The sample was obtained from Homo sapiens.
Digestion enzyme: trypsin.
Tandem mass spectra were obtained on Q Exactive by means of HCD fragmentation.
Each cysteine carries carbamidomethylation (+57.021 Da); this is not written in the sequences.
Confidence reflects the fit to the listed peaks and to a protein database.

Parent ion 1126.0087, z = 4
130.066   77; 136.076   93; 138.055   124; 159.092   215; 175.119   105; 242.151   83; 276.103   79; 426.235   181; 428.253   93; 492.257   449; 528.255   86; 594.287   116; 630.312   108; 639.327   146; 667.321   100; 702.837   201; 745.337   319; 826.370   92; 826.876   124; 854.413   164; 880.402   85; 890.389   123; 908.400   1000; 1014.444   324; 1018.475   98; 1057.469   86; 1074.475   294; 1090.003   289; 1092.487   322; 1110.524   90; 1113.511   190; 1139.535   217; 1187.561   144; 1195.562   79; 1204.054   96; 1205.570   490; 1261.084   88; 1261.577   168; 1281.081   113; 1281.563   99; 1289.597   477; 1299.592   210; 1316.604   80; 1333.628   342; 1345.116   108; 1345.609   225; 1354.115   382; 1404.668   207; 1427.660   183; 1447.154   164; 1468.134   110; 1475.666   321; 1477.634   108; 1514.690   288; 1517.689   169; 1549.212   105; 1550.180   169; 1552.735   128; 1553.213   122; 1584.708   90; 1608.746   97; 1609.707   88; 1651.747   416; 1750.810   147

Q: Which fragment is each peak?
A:
y1	175.119
y4	492.257
y5	639.327
y7	854.413
y8	1014.444
y9	1113.511
y10	1299.592
y12	1427.660
y13	1514.690
y14	1651.747
y14(2+)	826.370
y15	1750.810
y19(2+)	1090.003
y20(2+)	1139.535
y21(2+)	1204.054
y22(2+)	1261.084
y23(2+)	1289.597
y24(2+)	1354.115
y25(2+)	1447.154
y26(2+)	1475.666
y28(2+)	1584.708
b4	428.253
b6	630.312
b7	745.337
b8	908.400
b10	1092.487
b11	1205.570
b12	1333.628
b12(2+)	667.321
b13	1404.668
b13(2+)	702.837
b15	1608.746
y23-NH3(2+)	1281.081
y24-H2O(2+)	1345.116
y24-NH3(2+)	1345.609
b8-H2O	890.389
b10-H2O	1074.475
b11-H2O	1187.561
b11-H2O(2+)	594.287
b12-NH3	1316.604
a8	880.402
LQ internal	242.151
AM(+15.99)G internal	276.103
PSLQ internal	426.235
immonium Y	136.076
immonium W	159.092
y14(2+)+i	826.876
y22(2+)+i	1261.577

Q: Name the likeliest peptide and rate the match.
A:
1. KGELSDDYPSLQAM(+15.99)GWEGNEVGSFHVHSGAWVCSQFPGYR	99%

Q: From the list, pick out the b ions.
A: b4, b6, b7, b8, b10, b11, b12, b13 and b15.